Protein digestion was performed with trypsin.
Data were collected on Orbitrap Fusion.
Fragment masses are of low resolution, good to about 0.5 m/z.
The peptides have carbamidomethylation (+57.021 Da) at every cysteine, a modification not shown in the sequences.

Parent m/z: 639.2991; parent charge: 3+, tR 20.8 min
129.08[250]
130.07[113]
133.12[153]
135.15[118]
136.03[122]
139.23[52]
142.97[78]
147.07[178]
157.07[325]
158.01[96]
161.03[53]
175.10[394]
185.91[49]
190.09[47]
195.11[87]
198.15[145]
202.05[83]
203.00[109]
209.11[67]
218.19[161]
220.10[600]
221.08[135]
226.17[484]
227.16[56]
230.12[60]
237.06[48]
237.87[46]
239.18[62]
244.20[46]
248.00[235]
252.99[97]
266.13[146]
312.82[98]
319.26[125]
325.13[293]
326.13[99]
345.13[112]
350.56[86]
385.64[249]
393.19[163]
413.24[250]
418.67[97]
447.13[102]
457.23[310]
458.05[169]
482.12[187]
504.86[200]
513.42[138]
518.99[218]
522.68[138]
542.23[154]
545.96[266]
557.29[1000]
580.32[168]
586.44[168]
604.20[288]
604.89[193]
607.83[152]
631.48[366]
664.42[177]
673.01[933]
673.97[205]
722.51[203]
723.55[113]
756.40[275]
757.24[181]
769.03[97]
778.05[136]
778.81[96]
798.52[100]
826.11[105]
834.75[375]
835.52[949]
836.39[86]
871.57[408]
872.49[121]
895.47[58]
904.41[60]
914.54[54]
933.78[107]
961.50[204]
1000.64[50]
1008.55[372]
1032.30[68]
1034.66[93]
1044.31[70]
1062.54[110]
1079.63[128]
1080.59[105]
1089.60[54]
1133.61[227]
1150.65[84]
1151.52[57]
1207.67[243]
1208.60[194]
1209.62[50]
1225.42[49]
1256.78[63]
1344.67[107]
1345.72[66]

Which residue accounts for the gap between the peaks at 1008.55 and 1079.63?
It works out to 71.08, which fits alanine (A) (residue mass 71.04).

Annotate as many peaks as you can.
y1 +R at 175.10, y3 +HT at 413.24, y4 +E at 542.23, y6 +TL at 756.40, y8 +HD at 1008.55, y8 2+ at 504.86, y9 +A at 1079.63, y10 +A at 1150.65, y11 +G at 1207.67, y11 2+ at 604.20, y12 +H at 1344.67, y12 2+ at 673.01, y13 2+ +V at 722.51, y15 2+ +PQ at 834.75, y15 3+ at 557.29, b2 +CS at 248.00, b3 +P at 345.13, b4 2+ +Q at 237.06, b12 2+ at 631.48, y1-H2O at 157.07, y9-NH3 at 1062.54, y15-H2O 2+ at 826.11, b2-H2O at 230.12, a1 at 133.12, a2 at 220.10, b16 2+ or y7 at 871.57, y9 13C at 1080.59, y10 13C at 1151.52, y11 13C at 1208.60, y12 13C at 1345.72

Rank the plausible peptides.
CSPQVHGAAHDTLEHTR [99%]

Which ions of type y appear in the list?
y1, y3, y4, y6, y8, y9, y10, y11, y12, y13 and y15.